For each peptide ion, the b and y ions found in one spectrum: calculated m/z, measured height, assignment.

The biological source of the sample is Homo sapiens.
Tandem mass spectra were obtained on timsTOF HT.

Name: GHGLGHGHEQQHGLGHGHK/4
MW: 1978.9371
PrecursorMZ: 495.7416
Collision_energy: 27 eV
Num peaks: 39
195.0876 38 b(2)
252.1091 50 b(3)
284.1717 47 y(2)
308.6512 18 b(7)^2
341.1932 15 y(3)
353.1932 34 y(7)^2
365.1932 28 b(4)
377.1806 34 b(8)^2
421.7226 46 y(8)^2
422.2146 30 b(5)
441.7019 48 b(9)^2
478.2521 44 y(4)
505.7312 19 b(10)^2
535.2736 44 y(5)
549.7812 27 y(10)^2
559.2736 42 b(6)
569.7605 39 b(11)^2
614.3025 36 y(11)^2
616.2950 52 b(7)
638.2899 23 b(12)^2
648.3576 40 y(6)
666.8007 14 b(13)^2
682.8320 28 y(12)^2
705.3791 100 y(7)
711.3427 33 y(13)^2
723.3427 18 b(14)^2
751.8535 64 b(15)^2
779.8721 25 y(14)^2
808.3829 23 y(15)^2
820.3829 38 b(16)^2
842.4380 32 y(8)
848.8936 27 b(17)^2
882.3965 20 b(9)
970.4966 20 y(9)
1010.4551 17 b(10)
1098.5552 19 y(10)
1138.5137 29 b(11)
1227.5978 18 y(11)
1332.5941 20 b(13)

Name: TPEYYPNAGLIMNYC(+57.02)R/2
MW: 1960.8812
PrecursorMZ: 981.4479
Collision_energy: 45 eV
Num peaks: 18
328.1503 100 b(3)
335.1496 21 y(2)
491.2137 58 b(4)
498.2129 38 y(3)
612.2559 49 y(4)
654.2770 45 b(5)
743.2963 36 y(5)
856.3804 70 y(6)
865.3727 20 b(7)
969.4645 29 y(7)
993.4312 52 b(9)
1026.4860 48 y(8)
1097.5231 57 y(9)
1106.5153 38 b(10)
1211.5659 32 y(10)
1219.5994 41 b(11)
1308.6188 36 y(11)
1471.6821 58 y(12)

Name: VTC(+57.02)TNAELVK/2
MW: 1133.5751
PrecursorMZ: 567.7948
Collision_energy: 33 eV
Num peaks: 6
559.3450 72 y(5)
647.2817 92 b(6)
673.3879 87 y(6)
774.4356 67 y(7)
889.4084 47 b(8)
934.4662 100 y(8)

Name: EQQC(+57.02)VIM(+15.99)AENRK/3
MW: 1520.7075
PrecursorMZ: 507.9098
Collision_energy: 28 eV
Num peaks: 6
258.1085 64 b(2)
439.2317 86 y(7)^2
546.2994 36 y(4)
617.3365 100 y(5)
632.8105 39 y(10)^2
764.3719 78 y(6)

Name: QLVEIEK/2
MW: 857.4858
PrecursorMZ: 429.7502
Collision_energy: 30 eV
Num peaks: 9
242.1499 4 b(2)
276.1554 38 y(2)
341.2183 11 b(3)
389.2395 68 y(3)
470.2609 7 b(4)
518.2820 62 y(4)
617.3505 100 y(5)
712.3876 10 b(6)
730.4345 31 y(6)

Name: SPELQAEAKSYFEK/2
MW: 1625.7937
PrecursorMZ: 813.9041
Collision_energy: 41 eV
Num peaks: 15
314.1347 49 b(3)
423.2238 100 y(3)
427.2187 52 b(4)
555.2773 44 b(5)
586.2872 18 y(4)
626.3144 58 b(6)
673.3192 23 y(5)
755.3570 23 b(7)
801.4141 29 y(6)
826.3941 27 b(8)
1001.4938 45 y(8)
1072.5310 24 y(9)
1200.5895 30 y(10)
1204.5845 31 b(11)
1313.6736 35 y(11)

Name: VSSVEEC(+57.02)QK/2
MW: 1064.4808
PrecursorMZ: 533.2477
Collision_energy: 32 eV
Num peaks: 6
435.2020 26 y(3)
564.2446 18 y(4)
693.2872 100 y(5)
792.3557 23 y(6)
879.3876 15 y(7)
966.4197 63 y(8)

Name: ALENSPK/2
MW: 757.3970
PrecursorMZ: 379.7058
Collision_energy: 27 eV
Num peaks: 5
244.1656 47 y(2)
331.1976 76 y(3)
445.2405 100 y(4)
574.2831 82 y(5)
687.3672 64 y(6)

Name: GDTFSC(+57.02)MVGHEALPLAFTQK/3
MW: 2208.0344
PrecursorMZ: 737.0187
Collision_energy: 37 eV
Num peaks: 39
274.1034 24 b(3)
275.1714 5 y(2)
376.2191 20 y(3)
402.7343 36 y(7)^2
421.1718 8 b(4)
459.2764 5 y(8)^2
508.2038 4 b(5)
523.2875 27 y(4)
546.7155 6 b(10)^2
594.3246 32 y(5)
611.2368 9 b(11)^2
627.8457 6 y(11)^2
646.7554 4 b(12)^2
656.3564 18 y(12)^2
668.2344 3 b(6)
703.2974 4 b(13)^2
705.8906 12 y(13)^2
707.4086 17 y(6)
751.8238 4 b(14)^2
771.4109 8 y(14)^2
799.2750 4 b(7)
804.4614 100 y(7)
808.3658 4 b(15)^2
851.4262 16 y(15)^2
894.9422 62 y(16)^2
898.3433 4 b(8)
917.4186 3 b(17)^2
917.5455 16 y(8)
968.4764 20 y(17)^2
988.5826 12 y(9)
1019.0002 15 y(18)^2
1092.4237 4 b(10)
1117.6252 9 y(10)
1221.4663 8 b(11)
1254.6841 3 y(11)
1292.5034 5 b(12)
1311.7056 6 y(12)
1405.5875 3 b(13)
1410.7739 3 y(13)

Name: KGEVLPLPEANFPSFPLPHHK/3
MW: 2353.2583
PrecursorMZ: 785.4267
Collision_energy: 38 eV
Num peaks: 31
315.1663 58 b(3)
364.7137 86 y(6)^2
414.2347 42 b(4)
421.2306 52 y(3)
517.7977 67 b(10)^2
518.2834 74 y(4)
527.3188 66 b(5)
530.2903 95 y(9)^2
574.8192 52 b(11)^2
603.8246 54 y(10)^2
624.3715 48 b(6)
631.3674 31 y(5)
648.3533 56 b(12)^2
696.3646 40 y(12)^2
696.8797 41 b(13)^2
728.4202 100 y(6)
737.4556 40 b(7)
809.4122 33 y(14)^2
834.5084 27 b(8)
875.4886 30 y(7)
914.4807 34 y(16)^2
962.5207 34 y(8)
963.5510 64 b(9)
971.0227 54 y(17)^2
1020.5569 39 y(18)^2
1034.5880 30 b(10)
1059.5735 88 y(9)
1113.5890 23 y(20)^2
1148.6310 39 b(11)
1206.6418 31 y(10)
1295.6995 57 b(12)

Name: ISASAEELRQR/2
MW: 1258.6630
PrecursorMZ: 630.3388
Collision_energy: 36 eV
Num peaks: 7
430.2296 100 b(5)
572.3627 49 y(4)
701.4053 56 y(5)
830.4479 63 y(6)
901.4850 33 y(7)
957.5000 38 b(9)
988.5170 59 y(8)

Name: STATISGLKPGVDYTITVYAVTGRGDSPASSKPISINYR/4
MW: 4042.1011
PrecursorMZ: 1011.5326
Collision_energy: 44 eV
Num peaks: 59
260.1241 18 b(3)
338.1823 30 y(2)
361.1718 17 b(4)
431.7427 21 y(7)^2
452.2252 20 y(3)
474.2558 14 b(5)
495.7902 65 y(8)^2
539.3062 24 y(9)^2
561.2878 19 b(6)
565.3093 13 y(4)
582.8222 31 y(10)^2
614.3326 26 b(13)^2
618.3093 23 b(7)
618.3408 17 y(11)^2
652.3413 17 y(5)
666.8671 16 y(12)^2
695.8643 26 b(14)^2
710.3832 29 y(13)^2
731.3934 35 b(8)
746.3881 25 b(15)^2
765.4254 15 y(6)
802.9302 8 b(16)^2
853.4540 39 b(17)^2
859.4883 41 b(9)
862.4781 100 y(7)
902.9686 19 y(17)^2
902.9882 20 b(18)^2
953.4925 33 y(18)^2
956.5411 17 b(10)
984.5198 12 b(19)^2
990.5731 11 y(8)
1003.0267 25 y(19)^2
1013.5626 46 b(11)
1020.0384 10 b(20)^2
1038.5453 8 y(20)^2
1069.5726 14 b(21)^2
1077.6051 15 y(9)
1112.6310 14 b(12)
1120.0769 12 y(21)^2
1120.0964 25 b(22)^2
1148.6072 16 b(23)^2
1164.6372 15 y(10)
1169.6111 21 y(22)^2
1220.1350 17 y(23)^2
1226.6577 9 b(24)^2
1227.6580 12 b(13)
1276.6770 14 y(24)^2
1312.6820 19 b(26)^2
1327.2008 9 y(25)^2
1356.1980 37 b(27)^2
1390.7213 11 b(14)
1419.7590 17 y(13)
1440.2429 11 b(29)^2
1483.7589 24 b(30)^2
1491.7689 11 b(15)
1527.2749 17 b(31)^2
1591.3224 14 b(32)^2
1591.8075 17 y(15)
1592.8173 13 y(30)^2

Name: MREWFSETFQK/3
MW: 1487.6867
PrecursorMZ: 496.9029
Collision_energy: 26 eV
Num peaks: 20
275.1714 13 y(2)
288.1489 43 b(2)
302.1390 27 b(4)^2
370.1847 6 y(6)^2
375.6732 20 b(5)^2
417.1915 38 b(3)
419.1892 37 b(6)^2
422.2398 29 y(3)
443.7189 29 y(7)^2
523.2875 59 y(4)
534.2344 22 b(8)^2
601.2798 18 y(9)^2
603.2708 73 b(4)
652.3301 52 y(5)
739.3621 100 y(6)
750.3392 46 b(5)
837.3712 14 b(6)
886.4305 10 y(7)
966.4138 11 b(7)
1067.4615 9 b(8)